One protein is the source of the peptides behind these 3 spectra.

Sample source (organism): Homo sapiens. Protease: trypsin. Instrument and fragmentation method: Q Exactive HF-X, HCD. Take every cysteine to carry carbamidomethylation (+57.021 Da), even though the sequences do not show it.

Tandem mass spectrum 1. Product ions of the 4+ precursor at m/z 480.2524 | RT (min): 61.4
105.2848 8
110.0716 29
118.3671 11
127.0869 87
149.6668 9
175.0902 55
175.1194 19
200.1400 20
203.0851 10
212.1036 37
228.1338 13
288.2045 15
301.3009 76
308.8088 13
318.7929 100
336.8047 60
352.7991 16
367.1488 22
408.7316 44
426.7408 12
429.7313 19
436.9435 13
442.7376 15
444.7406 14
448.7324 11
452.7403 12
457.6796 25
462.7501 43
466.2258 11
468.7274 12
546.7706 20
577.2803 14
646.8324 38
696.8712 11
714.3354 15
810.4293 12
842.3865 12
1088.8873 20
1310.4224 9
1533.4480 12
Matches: {"AMPNLVSLHLQHCQ[+0.9840]IR": 0.99}
Marked peaks: 175.0902 a(2), 646.8324 y(10) 2+, 110.0716 imm. H, 546.7706 y(8) 2+, 175.1194 y(1), 429.7313 y(14) 4+, 288.2045 y(2), 714.3354 y(5), 577.2803 y(4), 842.3865 y(6), 203.0851 b(2)

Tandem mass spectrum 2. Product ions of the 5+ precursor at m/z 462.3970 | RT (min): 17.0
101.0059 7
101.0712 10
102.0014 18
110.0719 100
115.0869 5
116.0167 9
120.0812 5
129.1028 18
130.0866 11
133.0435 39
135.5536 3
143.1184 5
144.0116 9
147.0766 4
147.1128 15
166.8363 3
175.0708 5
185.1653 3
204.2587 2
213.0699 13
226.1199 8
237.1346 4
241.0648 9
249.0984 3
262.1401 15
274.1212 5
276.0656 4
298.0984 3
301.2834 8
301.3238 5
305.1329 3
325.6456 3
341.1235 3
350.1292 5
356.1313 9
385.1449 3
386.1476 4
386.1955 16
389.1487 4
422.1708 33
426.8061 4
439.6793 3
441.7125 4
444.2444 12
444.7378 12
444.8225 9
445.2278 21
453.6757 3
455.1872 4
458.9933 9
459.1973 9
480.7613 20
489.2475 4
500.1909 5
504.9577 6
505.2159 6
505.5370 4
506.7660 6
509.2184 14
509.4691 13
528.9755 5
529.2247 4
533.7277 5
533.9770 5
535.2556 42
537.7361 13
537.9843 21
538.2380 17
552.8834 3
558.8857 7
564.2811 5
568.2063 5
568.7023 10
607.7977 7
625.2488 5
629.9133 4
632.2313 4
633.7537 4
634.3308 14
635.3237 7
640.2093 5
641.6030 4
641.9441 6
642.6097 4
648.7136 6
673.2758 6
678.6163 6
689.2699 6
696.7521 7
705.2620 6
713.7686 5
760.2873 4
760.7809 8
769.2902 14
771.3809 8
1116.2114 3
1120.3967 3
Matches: {"CPQNCHCHSDLQHVICDK": 0.99}
Marked peaks: 110.0719 imm. H, 535.2556 y(4), 133.0435 a(1), 422.1708 y(3), 129.1028 y(1)-H2O, 386.1955 y(6) 2+, 262.1401 y(2), 147.1128 y(1), 634.3308 y(5), 769.2902 b(12) 2+, 130.0866 y(1)-NH3, 101.0712 imm. Q, 459.1973 p-NH3 5+ M+1, 458.9933 p-NH3 5+, 226.1199 int. PQ, 771.3809 y(6), 760.7809 b(12)-NH3 2+, 696.7521 b(11)-NH3 2+, 607.7977 y(10) 2+, 558.8857 b(13) 3+, 705.2620 b(11) 2+, 506.7660 y(8) 2+, 648.7136 b(10) 2+, 500.1909 b(4), 640.2093 b(10)-NH3 2+, 274.1212 int. IC, 564.2811 y(9) 2+, 276.0656 int. CD, 441.7125 y(7)-NH3 2+, 237.1346 int. HV, 386.1476 b(3), 389.1487 int. ICD, 641.6030 y(15) 3+, 760.2873 b(12)-H2O 2+, 298.0984 int. CH

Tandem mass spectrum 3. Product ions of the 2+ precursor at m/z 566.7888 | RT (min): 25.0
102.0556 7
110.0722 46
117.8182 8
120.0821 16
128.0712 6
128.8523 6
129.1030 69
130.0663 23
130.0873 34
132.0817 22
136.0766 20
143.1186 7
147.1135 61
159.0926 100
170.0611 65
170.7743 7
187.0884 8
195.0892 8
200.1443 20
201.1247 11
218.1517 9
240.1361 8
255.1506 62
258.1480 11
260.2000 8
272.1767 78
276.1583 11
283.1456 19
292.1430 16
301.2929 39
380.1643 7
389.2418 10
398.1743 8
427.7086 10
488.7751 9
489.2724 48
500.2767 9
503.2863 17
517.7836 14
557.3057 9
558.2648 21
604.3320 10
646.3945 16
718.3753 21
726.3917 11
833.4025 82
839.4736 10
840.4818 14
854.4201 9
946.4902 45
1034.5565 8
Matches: {"WLDNTNLEK": 0.99}
Marked peaks: 159.0926 imm. W, 833.4025 y(7), 272.1767 a(2), 129.1030 y(1)-H2O, 147.1135 y(1), 946.4902 y(8), 130.0873 y(1)-NH3, 718.3753 y(6), 503.2863 y(4), 276.1583 y(2), 258.1480 y(2)-H2O, 389.2418 y(3), 604.3320 y(5), 102.0556 imm. E

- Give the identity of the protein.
  Chondroadherin (CHAD, O15335).

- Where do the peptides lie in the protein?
  CPQNCHCHSDLQHVICDK (23-40), AMPNLVSLHLQHCQIR (73-88), WLDNTNLEK (250-258).

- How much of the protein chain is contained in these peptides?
  Residues covered: 43; residues in the protein: 359; coverage: 12%.